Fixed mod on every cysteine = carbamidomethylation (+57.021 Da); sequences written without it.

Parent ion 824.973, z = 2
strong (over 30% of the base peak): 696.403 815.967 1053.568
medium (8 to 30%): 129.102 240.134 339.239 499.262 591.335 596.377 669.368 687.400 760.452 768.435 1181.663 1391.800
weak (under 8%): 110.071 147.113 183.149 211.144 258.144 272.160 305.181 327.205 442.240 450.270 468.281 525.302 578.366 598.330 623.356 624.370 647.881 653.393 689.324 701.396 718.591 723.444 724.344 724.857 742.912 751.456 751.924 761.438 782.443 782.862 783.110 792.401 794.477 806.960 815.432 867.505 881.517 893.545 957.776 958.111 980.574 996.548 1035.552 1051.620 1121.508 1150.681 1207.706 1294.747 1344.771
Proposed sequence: EKPLKGEVVAVGHGTK
Estimated confidence: almost certain
Molecular formula: C73H125N21O22
Explained intensity: 90%
Bond coverage: 15 of 15
Stretches of unproven order: none
Peak labels:
147.11  y(1)+
305.18  y(3)+
442.24  y(4)+
499.26  y(5)+
598.33  y(6)+
669.37  y(7)+
768.44  y(8)+
867.51  y(9)+
996.55  y(10)+
1053.57  y(11)+
1181.66  y(12)+
591.34  y(12)++
1294.75  y(13)+
647.88  y(13)++
1391.80  y(14)+
696.40  y(14)++
760.45  y(15)++
258.14  b(2)+
468.28  b(4)+
596.38  b(5)+
653.39  b(6)+
782.44  b(7)+
980.57  b(9)+
1051.62  b(10)+
1150.68  b(11)+
1207.71  b(12)+
1344.77  b(13)+
701.40  b(14)++
751.92  b(15)++
129.10  y(1)-H2O+
1035.55  y(11)-H2O+
687.40  y(14)-H2O++
240.13  b(2)-H2O+
450.27  b(4)-H2O+
578.37  b(5)-H2O+
742.91  b(15)-H2O++
327.21  a(3)+
815.97  p-H2O++
183.15  int PL-CO
211.14  int PL
339.24  int KPL
525.30  int PLKGE
624.37  int PLKGEV
110.07  H immonium

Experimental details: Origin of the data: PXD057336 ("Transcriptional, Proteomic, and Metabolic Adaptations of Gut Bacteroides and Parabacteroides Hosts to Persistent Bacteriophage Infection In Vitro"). The peptides come from proteins digested with trypsin. The spectra come from Orbitrap Exploris 480, and fragmentation was by HCD.